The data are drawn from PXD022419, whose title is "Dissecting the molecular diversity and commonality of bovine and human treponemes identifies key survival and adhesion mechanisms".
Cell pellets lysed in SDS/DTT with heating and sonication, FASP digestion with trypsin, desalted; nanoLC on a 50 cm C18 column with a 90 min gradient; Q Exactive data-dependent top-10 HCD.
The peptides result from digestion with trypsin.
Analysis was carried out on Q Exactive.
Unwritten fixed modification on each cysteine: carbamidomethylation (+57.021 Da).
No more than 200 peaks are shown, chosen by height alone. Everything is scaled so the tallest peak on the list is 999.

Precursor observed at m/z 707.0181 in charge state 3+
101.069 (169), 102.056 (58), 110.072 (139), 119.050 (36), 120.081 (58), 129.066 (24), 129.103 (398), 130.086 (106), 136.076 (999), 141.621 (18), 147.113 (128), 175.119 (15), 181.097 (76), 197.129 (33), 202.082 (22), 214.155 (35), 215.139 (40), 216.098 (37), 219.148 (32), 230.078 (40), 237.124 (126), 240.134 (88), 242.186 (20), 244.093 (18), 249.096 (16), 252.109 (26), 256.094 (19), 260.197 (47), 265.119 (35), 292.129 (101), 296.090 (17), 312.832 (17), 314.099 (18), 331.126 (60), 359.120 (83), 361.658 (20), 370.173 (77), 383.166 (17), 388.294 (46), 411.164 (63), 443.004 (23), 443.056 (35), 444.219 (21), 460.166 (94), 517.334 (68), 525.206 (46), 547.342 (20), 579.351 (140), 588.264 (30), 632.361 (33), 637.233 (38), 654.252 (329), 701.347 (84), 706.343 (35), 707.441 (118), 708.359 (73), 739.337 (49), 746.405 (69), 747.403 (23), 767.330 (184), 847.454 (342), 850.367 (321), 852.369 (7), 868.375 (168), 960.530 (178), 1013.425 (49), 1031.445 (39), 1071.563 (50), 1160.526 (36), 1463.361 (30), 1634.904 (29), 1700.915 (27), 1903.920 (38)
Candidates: {"GSEHNEITYQITNDEKIK": "very strong"}
Modified residues: none
Monoisotopic mass: 2118.0229 Da
Precursor error: +4.5 ppm
Explained intensity: 77%
Bond coverage: 14 of 17
Neutral mass: 2118.032 Da
Residues the ladder does not order: G1-H4
Fragment annotation:
147.113 → y1 +K
260.197 → y2 +I
388.294 → y3 +K
517.334 → y4 +E
632.361 → y5 +D
746.405 → y6 +N
847.454 → y7 +T
960.530 → y8 +I
411.164 → b4
525.206 → b5 +N
654.252 → b6 +E
767.330 → b7 +I
868.375 → b8 +T
1031.445 → b9 +Y
129.103 → y1-H2O
130.086 → y1-NH3
242.186 → y2-H2O
1071.563 → y9-NH3
256.094 → b3-H2O
850.367 → b8-H2O
1013.425 → b9-H2O
383.166 → a4
739.337 → a7
701.347 → precursor-NH3³⁺
197.129 → int. IT-H2O
202.082 → int. ND-CO
215.139 → int. IT
216.098 → int. TN
230.078 → int. ND
237.124 → int. TY-CO
244.093 → int. NE
252.109 → int. HN
265.119 → int. TY
292.129 → int. YQ
331.126 → int. TND
359.120 → int. NDE
460.166 → int. TNDE
102.056 → imm(E)
110.072 → imm(H)
136.076 → imm(Y)
747.403 → y6 13C